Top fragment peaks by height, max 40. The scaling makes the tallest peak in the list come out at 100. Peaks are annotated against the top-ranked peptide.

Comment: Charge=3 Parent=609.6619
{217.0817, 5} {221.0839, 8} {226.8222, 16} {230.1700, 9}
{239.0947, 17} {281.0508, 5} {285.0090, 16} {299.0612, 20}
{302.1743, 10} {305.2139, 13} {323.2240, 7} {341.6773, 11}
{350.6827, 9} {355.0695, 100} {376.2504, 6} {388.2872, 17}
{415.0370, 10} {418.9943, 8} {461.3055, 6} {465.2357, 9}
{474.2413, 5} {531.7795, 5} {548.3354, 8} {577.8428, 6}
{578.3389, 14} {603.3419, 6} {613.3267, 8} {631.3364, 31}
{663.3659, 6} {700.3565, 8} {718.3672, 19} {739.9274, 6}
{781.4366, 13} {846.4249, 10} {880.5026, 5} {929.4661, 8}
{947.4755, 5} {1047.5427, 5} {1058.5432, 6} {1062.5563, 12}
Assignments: 217.0817 (y2-NH3+); 305.2139 (cleaved tag); 376.2504 (b1+); 603.3419 (a4+); 613.3267 (b4-H2O+); 631.3364 (b4+); 700.3565 (b5-H2O+); 718.3672 (b5+); 739.9274 (b9++); 781.4366 (y4+); 846.4249 (b6+); 880.5026 (y5+); 929.4661 (b7-H2O+); 947.4755 (b7+)
First choice: (+304.21)-AN(-17.03)GTSQTVK(+304.21)DNT
ID confidence: likely

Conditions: Cleaved with trypsin. Acquisition instrument: Orbitrap Fusion Lumos.